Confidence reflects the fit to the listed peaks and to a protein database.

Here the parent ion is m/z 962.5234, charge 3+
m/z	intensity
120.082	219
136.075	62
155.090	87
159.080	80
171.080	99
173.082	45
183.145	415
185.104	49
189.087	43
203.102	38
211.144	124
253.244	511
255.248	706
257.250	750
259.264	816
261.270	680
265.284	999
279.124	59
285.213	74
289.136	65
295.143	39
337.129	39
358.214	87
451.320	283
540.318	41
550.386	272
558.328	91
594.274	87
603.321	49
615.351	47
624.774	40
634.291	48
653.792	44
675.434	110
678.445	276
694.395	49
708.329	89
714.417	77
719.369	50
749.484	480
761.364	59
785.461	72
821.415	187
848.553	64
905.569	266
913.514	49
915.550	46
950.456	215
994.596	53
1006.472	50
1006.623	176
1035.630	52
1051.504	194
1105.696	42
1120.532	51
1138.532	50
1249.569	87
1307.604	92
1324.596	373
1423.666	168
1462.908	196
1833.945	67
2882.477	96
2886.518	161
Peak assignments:
451.320 y(1)
550.386 y(2)
678.445 y(3)
749.484 y(4)
848.553 y(5)
905.569 y(6)
1006.623 y(7)
1105.696 y(8)
1462.908 y(11)
708.329 b(3)
821.415 b(4)
950.456 b(5)
1051.504 b(6)
1138.532 b(7)
1324.596 b(9)
1423.666 b(10)
1120.532 b(7)-H2O
1249.569 b(8)-H2O
358.214 internal PLF
558.328 internal PLFVT
615.351 internal PLFVTG
120.082 imm. F
Possible peptides:
* [TMTpro]-C[Carbamidomethyl]ENIETSEGVPLFVTGVAQVK[TMTpro] - 99%
Molecular formula: C115[13C]14H211N27[15N]4O40S | Theoretical neutral mass: 2884.5501 Da | Error: -0.6 ppm | Bond coverage: 15 of 20 | From protein: Flotillin (A0A8C2QFH0) | Residues: 39-59 | Organism: Cricetulus griseus | Neutral mass: 2884.548 Da

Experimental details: Sample species: Cricetulus griseus. Sample details: run type: fraction series; strain: CHO-K1 GS; material: cells; extract: tryptic peptides, high pH reversed-phase fraction; fraction: fraction 3. Proteins were cut into peptides with trypsin. Tandem mass spectra were obtained on timsTOF Pro.